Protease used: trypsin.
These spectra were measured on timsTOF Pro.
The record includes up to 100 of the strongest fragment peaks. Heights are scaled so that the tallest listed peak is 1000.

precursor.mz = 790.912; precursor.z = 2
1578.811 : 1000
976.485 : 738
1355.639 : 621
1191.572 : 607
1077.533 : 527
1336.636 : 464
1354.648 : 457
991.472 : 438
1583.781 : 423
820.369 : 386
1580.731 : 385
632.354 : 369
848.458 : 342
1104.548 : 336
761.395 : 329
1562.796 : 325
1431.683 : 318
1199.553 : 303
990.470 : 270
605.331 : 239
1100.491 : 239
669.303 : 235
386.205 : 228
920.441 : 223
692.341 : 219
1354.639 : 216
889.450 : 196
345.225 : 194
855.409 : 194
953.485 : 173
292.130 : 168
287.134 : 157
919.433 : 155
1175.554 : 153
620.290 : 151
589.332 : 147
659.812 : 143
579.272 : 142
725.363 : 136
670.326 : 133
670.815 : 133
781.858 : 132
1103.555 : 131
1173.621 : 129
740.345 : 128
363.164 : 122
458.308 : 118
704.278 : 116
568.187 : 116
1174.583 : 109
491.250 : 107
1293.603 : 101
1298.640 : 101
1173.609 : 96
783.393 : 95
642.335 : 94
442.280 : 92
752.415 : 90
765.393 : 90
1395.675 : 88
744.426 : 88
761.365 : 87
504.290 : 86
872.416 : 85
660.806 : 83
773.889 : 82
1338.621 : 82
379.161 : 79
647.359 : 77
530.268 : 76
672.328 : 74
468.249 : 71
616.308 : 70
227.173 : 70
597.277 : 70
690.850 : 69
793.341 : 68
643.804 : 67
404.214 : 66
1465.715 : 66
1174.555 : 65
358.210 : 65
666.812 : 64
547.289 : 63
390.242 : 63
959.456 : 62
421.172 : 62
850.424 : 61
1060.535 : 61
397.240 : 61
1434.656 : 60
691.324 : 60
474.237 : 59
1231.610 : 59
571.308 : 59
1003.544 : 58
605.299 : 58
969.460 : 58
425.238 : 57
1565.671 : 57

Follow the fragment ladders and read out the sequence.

Precursor m/z 790.912 at 2+ works out to 1579.809 Da neutral mass.

y-ion series, C-terminus onward, starting at 19.018 (water plus a proton):
y(n) 345.225: +326.207 = residues left unassigned
y(n) 458.308: +113.083 = L/I
y(n) 632.354: +174.046 = C(+71.04)
y(n) 761.395: +129.041 = E
y(n) 889.450: +128.055 = Q
y(n) 976.485: +87.035 = S
y(n) 1077.533: +101.048 = T
y(n) 1191.572: +114.039 = N
y(n) 1354.639: +163.067 = Y
The gap from the last y ion to the whole peptide (MH+) is 226.18, which corresponds to maybe L/I + L/I

b-ion ladder, read starting at the N-terminus, from a single proton (1.007):
b2 227.173: +226.166 = maybe L/I + L/I
b3 390.242: +163.069 = Y
b4 504.290: +114.048 = N
b5 605.331: +101.041 = T

Putting the steps together: <gap 226.166>YNTSQEC[Propionamide]L<gap 326.207>. This is not a full sequence. L is written for L/I.

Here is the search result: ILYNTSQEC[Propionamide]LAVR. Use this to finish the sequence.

226.166 = IL (calculated 226.168)
326.207 = AVR (calculated 326.207)
Calculated mass 1579.803 Da; observed 1579.809 Da.

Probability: 99%
Ion assignments: y(8) at 976.485 | y(10) at 1191.572 | y(9) at 1077.533 | y(11)-H2O at 1336.636 | y(5) at 632.354 | y(6) at 761.395 | b(5) at 605.331 | y(11)-NH3++ at 669.303 | y(11) at 1354.639 | y(7) at 889.450 | y(3) at 345.225 | y(12)-H2O++ at 725.363 | y(4) at 458.308 | b(4) at 504.290 | y(7)-NH3 at 872.416 | internal YNT at 379.161 | y(9)-H2O++ at 530.268 | b(2) at 227.173 | y(10)-NH3 at 1174.555 | b(3) at 390.242 | y(8)-NH3 at 959.456